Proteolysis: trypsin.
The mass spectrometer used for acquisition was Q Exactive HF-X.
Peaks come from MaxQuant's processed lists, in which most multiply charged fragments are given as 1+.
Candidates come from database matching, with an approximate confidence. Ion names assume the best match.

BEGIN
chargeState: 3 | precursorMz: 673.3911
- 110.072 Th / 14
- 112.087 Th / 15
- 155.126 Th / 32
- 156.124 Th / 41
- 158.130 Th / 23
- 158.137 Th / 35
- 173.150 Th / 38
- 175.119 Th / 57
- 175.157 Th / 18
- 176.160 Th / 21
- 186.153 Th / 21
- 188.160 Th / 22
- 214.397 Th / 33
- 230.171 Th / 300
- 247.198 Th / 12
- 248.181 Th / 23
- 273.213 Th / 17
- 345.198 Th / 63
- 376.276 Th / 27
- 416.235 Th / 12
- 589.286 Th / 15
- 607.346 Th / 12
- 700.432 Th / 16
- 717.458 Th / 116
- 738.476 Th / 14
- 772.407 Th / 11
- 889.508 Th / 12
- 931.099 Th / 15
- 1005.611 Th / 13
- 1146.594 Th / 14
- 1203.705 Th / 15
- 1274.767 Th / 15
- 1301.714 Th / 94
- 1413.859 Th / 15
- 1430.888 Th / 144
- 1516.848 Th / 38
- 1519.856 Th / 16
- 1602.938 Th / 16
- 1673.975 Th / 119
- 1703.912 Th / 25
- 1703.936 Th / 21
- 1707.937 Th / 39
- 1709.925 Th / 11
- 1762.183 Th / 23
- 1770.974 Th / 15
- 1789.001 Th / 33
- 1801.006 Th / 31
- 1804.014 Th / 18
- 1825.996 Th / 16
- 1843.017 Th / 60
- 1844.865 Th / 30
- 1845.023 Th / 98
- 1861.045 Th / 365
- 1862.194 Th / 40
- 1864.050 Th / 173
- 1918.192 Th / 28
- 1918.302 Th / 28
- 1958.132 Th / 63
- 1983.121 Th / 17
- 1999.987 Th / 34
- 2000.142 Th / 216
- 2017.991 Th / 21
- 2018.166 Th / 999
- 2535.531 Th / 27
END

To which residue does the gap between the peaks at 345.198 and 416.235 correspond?
The residue matching the gap of 71.037 is alanine (A), residue mass 71.037.

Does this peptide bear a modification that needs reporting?
Yes, namely a TMT 6/10/11-plex tag on the N-terminus, a TMT 6/10/11-plex tag on K7 and a TMT 6/10/11-plex tag on K11.

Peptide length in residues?
Length: 13 residues.

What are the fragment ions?
y1 175.119, y4 717.458, y6 889.508, y9 1430.888, y11 1602.938, y12 1673.975, b1 345.198, b2 416.235, b6 772.407, b9 1301.714, y4-NH3 700.432, y9-NH3 1413.859, p 2018.166, Imm-R-NH3 112.087, tag ion 230.171

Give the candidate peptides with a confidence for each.
(tmt)-DAGDLAK(tmt)GDQK(tmt)GR
Match confidence: 99%